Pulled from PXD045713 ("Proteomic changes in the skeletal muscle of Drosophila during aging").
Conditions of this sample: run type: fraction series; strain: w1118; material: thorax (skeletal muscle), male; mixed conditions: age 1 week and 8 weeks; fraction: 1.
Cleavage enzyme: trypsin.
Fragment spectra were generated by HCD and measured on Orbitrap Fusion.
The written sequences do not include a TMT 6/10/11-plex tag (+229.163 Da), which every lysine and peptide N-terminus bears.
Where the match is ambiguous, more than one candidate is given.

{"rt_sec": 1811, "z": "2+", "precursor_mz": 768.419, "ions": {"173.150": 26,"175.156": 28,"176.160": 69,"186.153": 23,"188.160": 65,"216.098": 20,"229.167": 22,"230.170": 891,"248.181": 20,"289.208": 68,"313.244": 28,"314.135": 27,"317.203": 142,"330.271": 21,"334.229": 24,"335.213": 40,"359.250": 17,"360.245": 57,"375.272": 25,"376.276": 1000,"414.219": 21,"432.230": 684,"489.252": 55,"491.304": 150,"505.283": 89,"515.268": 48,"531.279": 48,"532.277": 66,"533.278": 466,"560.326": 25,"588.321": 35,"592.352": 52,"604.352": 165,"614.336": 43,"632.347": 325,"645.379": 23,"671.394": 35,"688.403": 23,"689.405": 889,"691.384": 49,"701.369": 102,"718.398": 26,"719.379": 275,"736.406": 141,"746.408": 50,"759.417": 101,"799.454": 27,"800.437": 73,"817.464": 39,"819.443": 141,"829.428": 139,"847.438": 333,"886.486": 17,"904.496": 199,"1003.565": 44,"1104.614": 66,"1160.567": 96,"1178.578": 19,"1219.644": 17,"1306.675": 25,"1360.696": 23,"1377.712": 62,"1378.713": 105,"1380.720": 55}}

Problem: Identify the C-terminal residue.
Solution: K (lysine).

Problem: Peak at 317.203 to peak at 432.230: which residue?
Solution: Spacing 115.027 -> aspartate (D), residue mass 115.027.

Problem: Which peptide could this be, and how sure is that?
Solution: SDTVSQPTDK [99%]

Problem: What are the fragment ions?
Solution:
216.098 internal-SQ
230.170 tag ion
289.208 a1
314.135 internal-PTD
317.203 b1
359.250 y1-NH3
376.276 y1
414.219 b2-H2O
432.230 b2
491.304 y2
505.283 a3
515.268 b3-H2O
533.278 b3
592.352 y3
604.352 a4
614.336 b4-H2O
632.347 b4
671.394 y4-H2O
689.405 y4
691.384 a5
701.369 b5-H2O
719.379 b5
759.417 p-H2O²⁺
799.454 y5-H2O
800.437 y5-NH3
817.464 y5
819.443 a6
829.428 b6-H2O
847.438 b6
886.486 y6-H2O
904.496 y6
1003.565 y7
1104.614 y8
1160.567 b9
1219.644 y9

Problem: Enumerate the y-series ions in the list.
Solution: y1, y2, y3, y4, y5, y6, y7, y8 and y9.

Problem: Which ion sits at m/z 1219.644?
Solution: Ion y9 is the peak at m/z 1219.644: the last 9 residues (DTVSQPTDK), charge 1+.

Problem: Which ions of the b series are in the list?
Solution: b1, b2, b3, b4, b5, b6 and b9.

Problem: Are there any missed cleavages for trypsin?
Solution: Missed sites: 0.